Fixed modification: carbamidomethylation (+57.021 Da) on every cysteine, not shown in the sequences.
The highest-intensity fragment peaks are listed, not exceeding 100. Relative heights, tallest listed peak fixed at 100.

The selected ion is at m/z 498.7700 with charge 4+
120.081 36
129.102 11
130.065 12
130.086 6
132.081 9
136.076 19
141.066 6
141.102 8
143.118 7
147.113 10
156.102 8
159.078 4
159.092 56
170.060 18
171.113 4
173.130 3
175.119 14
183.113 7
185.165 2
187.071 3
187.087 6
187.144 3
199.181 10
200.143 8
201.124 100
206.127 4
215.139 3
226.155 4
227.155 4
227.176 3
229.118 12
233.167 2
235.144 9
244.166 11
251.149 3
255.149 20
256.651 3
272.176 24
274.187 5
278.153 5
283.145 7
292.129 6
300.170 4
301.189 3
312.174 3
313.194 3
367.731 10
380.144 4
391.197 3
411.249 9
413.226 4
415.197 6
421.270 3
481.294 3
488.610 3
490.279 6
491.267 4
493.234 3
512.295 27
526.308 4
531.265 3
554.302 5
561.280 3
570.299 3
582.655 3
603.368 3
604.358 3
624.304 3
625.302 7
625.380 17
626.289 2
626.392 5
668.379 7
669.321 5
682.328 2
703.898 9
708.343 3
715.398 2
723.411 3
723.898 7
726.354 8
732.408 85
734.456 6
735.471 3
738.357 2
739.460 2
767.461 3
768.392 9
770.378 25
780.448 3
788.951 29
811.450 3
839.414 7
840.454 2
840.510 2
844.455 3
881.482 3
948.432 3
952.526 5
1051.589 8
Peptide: DIWLGAQRPDTLLTHVR selected as M+1
Probability correct: 0.90
Alternative assignments: none
PTMs: none
Molecular formula: C89H143N27O25
Monoisotopic mass: 1990.0748 Da
Share of listed intensity explained: 52%
Organism: Homo sapiens
Residues the ladder does not order: D1-I2, Q7-R8, P9-L12
Annotated peaks: 201.124 a2, 732.408 y13(2+), 159.092 W immonium, 788.951 y14(2+), 512.295 y4, 272.176 internal IW-CO, 625.380 y5, 175.119 y1, 229.118 b2, 199.181 internal LL-CO, 411.249 y3, 703.898 y12(2+), 1051.589 y9, 723.898 y13-NH3(2+), 668.379 y11(2+), 143.118 internal LG-CO, 415.197 b3, 274.187 y2, 300.170 internal IW, 413.226 internal GAQR, 171.113 internal LG, 206.127 y3(2+), 187.144 internal TL-CO, 227.176 internal LL, 256.651 y4(2+), 215.139 internal TL, 313.194 y5(2+), 723.411 y13-H2O(2+), 488.610 y13(3+)

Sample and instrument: The biological source of the sample is Homo sapiens. Sample details: run type: fraction series; strain: HEK293; material: cells; dose: 250 µg peptide; fraction: 06. Digestion protease: trypsin. Frag. method: HCD.